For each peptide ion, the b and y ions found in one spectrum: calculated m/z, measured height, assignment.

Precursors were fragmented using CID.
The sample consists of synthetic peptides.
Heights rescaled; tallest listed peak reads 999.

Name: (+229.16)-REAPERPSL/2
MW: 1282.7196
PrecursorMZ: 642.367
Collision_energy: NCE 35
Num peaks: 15
316.187 50 y3
342.206 20 b4^2+
386.271 140 b1
406.727 60 b5^2+
472.288 190 y4
484.777 320 b6^2+
515.314 100 b2
533.304 30 b7^2+
576.820 290 b8^2+
586.351 999 b3
698.383 60 y6
769.420 180 y7
812.446 230 b5
898.463 150 y8
968.547 20 b6

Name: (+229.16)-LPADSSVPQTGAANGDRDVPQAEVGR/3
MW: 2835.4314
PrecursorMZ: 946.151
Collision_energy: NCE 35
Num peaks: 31
331.209 40 y3
343.254 160 b1
511.344 10 b3
531.289 10 y5
563.802 180 y10^2+
626.371 210 b4
649.826 10 y12^2+
756.400 110 y7
800.435 50 b6
806.395 20 y16^2+
855.468 230 y8
856.919 80 y17^2+
899.504 100 b7
933.979 20 b17^2+
969.475 200 y19^2+
970.495 60 y9
991.492 220 b18^2+
1019.009 30 y20^2+
1041.027 70 b19^2+
1062.525 20 y21^2+
1106.041 350 y22^2+
1126.596 40 y10
1153.582 10 b21^2+
1163.555 50 y23^2+
1189.101 10 b22^2+
1199.073 20 y24^2+
1225.663 10 b10
1247.599 999 y25^2+
1253.622 90 b23^2+
1331.667 50 b25^2+
1710.850 50 b16

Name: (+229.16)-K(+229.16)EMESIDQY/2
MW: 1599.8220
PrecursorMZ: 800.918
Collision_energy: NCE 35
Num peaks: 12
488.781 60 b4^2+
532.297 70 b5^2+
587.428 20 b1
588.839 50 b6^2+
646.352 999 b7^2+
710.381 370 b8^2+
716.471 20 b2
847.511 10 b3
976.554 30 b4
1063.586 20 b5
1176.670 30 b6
1291.697 40 b7

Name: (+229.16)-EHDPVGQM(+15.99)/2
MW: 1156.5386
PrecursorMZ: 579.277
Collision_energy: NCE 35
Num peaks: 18
166.053 30 y1
294.112 40 y2
351.133 170 y3
354.679 40 b4^2+
359.213 20 b1
404.214 140 b5^2+
432.724 60 b6^2+
450.202 20 y4
496.272 749 b2
496.754 430 b7^2+
547.254 999 y5
611.299 549 b3
662.281 70 y6
708.351 20 b4
799.340 10 y7
807.420 579 b5
864.441 160 b6
992.500 100 b7

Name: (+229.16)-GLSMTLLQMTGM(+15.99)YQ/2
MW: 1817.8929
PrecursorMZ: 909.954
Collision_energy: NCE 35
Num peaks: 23
310.140 132 y2
400.276 44 b2
457.175 29 y3
487.308 59 b3
514.197 132 y4
615.244 323 y5
618.348 103 b4
719.396 162 b5
746.285 720 y6
832.480 543 b6
874.343 632 y7
945.564 999 b7
987.427 397 y8
1073.623 720 b8
1100.511 118 y9
1201.559 103 y10
1204.663 588 b9
1305.711 411 b10
1332.600 29 y11
1362.732 73 b11
1419.632 44 y12
1509.768 235 b12
1672.831 59 b13

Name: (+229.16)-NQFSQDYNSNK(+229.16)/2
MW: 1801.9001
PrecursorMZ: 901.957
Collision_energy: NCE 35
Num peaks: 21
344.213 120 b1
376.276 110 y1
472.272 220 b2
490.319 70 y2
577.351 180 y3
592.791 20 y8^2+
619.340 220 b3
691.394 170 y4
706.372 110 b4
834.431 150 b5
854.457 999 y5
949.458 959 b6
969.484 210 y6
1097.542 100 y7
1112.521 110 b7
1184.574 330 y8
1226.564 100 b8
1313.596 70 b9
1331.643 170 y9
1427.639 100 b10
1459.702 50 y10

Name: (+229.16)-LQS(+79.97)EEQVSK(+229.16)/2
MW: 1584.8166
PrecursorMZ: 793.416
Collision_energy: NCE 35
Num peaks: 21
343.254 350 b1
345.721 30 y4^2+
376.276 420 y1
410.242 10 y5^2+
463.308 819 y2
471.313 509 b2
474.764 40 y6^2+
558.263 80 y7^2+
562.376 450 y3
622.292 50 y8^2+
638.311 70 b3
690.435 689 y4
767.354 110 b4
819.477 519 y5
896.396 310 b5
948.520 999 y6
1024.455 260 b6
1115.518 190 y7
1123.523 460 b7
1210.555 70 b8
1243.577 10 y8

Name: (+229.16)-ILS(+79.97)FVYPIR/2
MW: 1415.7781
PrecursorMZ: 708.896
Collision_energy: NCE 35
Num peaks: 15
288.203 10 y2
343.254 280 b1
385.256 519 y3
456.338 200 b2
481.231 20 y7^2+
548.319 999 y4
623.337 330 b3
647.388 120 y5
770.405 30 b4
794.456 709 y6
869.474 679 b5
961.454 90 y7
1032.537 529 b6
1074.538 40 y8
1242.674 90 b8

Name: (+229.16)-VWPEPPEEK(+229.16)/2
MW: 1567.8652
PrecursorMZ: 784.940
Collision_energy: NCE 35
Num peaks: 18
329.239 400 b1
366.210 20 y4^2+
376.276 100 y1
414.737 80 y5^2+
505.318 110 y2
515.318 500 b2
612.371 40 b3
620.824 130 y8^2+
634.361 40 y3
731.414 110 y4
741.413 480 b4
828.466 999 y5
838.466 10 b5
957.509 50 y6
1054.562 799 y7
1064.561 60 b7
1193.604 50 b8
1240.641 300 y8

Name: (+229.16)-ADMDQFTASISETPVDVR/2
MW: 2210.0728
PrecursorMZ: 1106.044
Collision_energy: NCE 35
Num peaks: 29
389.214 10 y3
416.234 170 b2
488.283 10 y4
547.275 50 b3
585.336 90 y5
662.302 759 b4
686.383 240 y6
790.360 220 b5
815.426 40 y7
898.430 20 y16^2+
902.458 350 y8
937.429 140 b6
1015.542 100 y9
1038.476 110 b7
1109.513 40 b8
1173.611 170 y11
1196.546 120 b9
1274.659 230 y12
1309.630 180 b10
1396.662 60 b11
1421.727 170 y13
1525.704 240 b12
1549.786 380 y14
1626.752 300 b13
1664.813 40 y15
1795.853 130 y16
1822.873 30 b15
1910.880 40 y17
1937.900 999 b16

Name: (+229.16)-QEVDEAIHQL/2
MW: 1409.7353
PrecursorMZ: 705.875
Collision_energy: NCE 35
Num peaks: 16
260.160 20 y2
358.229 20 b1
397.219 170 y3
487.271 50 b2
510.303 20 y4
576.298 360 b8^2+
581.341 40 y5
586.340 40 b3
640.328 999 b9^2+
701.367 50 b4
710.383 10 y6
830.409 90 b5
901.446 210 b6
924.479 10 y8
1014.531 679 b7
1151.589 110 b8

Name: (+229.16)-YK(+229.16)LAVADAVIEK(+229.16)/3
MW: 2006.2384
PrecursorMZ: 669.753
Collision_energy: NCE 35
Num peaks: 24
375.749 20 b2^2+
376.276 130 y1
432.291 70 b3^2+
467.810 220 b4^2+
487.790 20 y7^2+
505.318 250 y2
517.344 240 b5^2+
552.863 100 b6^2+
610.376 999 b7^2+
618.402 380 y3
645.895 729 b8^2+
695.429 619 b9^2+
717.471 140 y4
751.971 220 b10^2+
788.508 210 y5
808.013 30 y11^2+
816.492 130 b11^2+
903.535 70 y6
934.613 10 b4
974.572 70 y7
1033.681 10 b5
1073.640 30 y8
1144.677 10 y9
1389.851 10 b9

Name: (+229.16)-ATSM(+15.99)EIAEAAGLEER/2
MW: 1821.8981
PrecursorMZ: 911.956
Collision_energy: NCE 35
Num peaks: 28
301.207 155 b1
304.162 285 y2
402.255 155 b2
433.204 83 y3
489.287 155 b3
529.777 12 y10^2+
546.288 48 y4
603.310 274 y5
636.322 48 b4
674.347 274 y6
745.384 999 y7
765.365 285 b5
874.427 214 y8
878.449 250 b6
945.464 606 y9
949.486 178 b7
1058.548 547 y10
1078.529 511 b8
1149.566 214 b9
1187.590 262 y11
1220.603 202 b10
1277.625 107 b11
1334.626 71 y12
1390.708 107 b12
1421.658 95 y13
1519.751 238 b13
1522.705 190 y14
1648.794 155 b14

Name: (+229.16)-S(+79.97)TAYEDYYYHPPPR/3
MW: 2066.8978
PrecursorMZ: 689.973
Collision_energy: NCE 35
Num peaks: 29
233.642 30 y4^2+
272.172 30 y2
302.172 80 y5^2+
369.224 70 y3
383.703 20 y6^2+
397.169 20 b1
465.235 30 y7^2+
466.277 999 y4
498.216 10 b2
546.767 280 y8^2+
569.253 40 b3
603.336 230 y5
604.280 140 y9^2+
668.801 70 y10^2+
732.317 50 b4
750.333 40 y11^2+
766.399 130 y6
801.821 380 b10^2+
836.376 60 y13^2+
850.348 30 b11^2+
861.359 60 b5
898.874 20 b12^2+
929.463 50 y7
947.400 10 b13^2+
976.386 220 b6
1139.450 110 b7
1207.553 10 y9
1302.513 80 b8
1465.576 130 b9